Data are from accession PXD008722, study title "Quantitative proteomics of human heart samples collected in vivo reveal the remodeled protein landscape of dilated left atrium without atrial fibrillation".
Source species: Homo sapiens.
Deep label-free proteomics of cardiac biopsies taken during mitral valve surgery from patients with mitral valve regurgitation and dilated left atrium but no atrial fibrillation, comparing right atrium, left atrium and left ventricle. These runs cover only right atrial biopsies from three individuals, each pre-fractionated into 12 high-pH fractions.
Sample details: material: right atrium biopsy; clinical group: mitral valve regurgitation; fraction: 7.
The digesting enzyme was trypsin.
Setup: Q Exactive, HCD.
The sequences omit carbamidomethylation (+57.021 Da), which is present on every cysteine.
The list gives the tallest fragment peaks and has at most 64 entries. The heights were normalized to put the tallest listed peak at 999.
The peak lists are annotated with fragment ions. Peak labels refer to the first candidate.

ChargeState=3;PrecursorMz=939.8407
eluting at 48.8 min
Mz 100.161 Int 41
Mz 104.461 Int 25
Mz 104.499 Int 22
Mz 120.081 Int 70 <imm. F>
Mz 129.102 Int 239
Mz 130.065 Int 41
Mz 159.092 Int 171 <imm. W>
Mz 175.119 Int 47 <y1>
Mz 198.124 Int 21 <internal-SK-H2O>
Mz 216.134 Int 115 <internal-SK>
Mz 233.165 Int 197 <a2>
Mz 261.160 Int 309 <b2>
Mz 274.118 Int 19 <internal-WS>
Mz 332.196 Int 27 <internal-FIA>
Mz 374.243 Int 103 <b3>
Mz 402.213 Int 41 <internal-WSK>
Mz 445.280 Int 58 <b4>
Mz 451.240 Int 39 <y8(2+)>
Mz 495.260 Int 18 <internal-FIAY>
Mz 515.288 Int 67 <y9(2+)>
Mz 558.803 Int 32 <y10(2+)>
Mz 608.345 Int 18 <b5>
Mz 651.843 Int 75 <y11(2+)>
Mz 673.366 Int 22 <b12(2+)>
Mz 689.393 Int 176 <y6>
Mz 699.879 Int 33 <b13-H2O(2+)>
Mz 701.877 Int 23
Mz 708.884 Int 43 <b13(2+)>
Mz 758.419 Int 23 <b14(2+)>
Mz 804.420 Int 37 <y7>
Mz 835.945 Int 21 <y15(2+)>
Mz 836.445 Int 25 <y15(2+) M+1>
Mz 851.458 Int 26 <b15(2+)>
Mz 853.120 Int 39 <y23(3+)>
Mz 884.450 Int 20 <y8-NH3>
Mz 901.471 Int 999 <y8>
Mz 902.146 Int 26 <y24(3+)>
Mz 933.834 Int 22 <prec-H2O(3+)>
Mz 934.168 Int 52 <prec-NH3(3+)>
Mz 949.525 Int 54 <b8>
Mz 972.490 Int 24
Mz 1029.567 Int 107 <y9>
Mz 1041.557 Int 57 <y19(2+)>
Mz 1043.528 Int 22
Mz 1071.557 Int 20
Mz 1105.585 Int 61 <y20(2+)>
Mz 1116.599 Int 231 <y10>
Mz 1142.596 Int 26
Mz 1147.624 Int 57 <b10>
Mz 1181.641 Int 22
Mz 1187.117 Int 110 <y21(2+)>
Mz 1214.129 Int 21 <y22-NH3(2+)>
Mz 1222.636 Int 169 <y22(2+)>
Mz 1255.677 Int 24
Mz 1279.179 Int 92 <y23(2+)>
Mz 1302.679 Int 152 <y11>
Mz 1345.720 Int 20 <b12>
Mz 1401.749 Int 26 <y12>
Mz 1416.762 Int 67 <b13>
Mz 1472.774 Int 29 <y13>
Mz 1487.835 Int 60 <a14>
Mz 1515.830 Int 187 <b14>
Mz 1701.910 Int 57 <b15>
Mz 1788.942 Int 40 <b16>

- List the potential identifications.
  1) LFIAYQGRPTPTAVWSKPDSNLSLR, probability 99%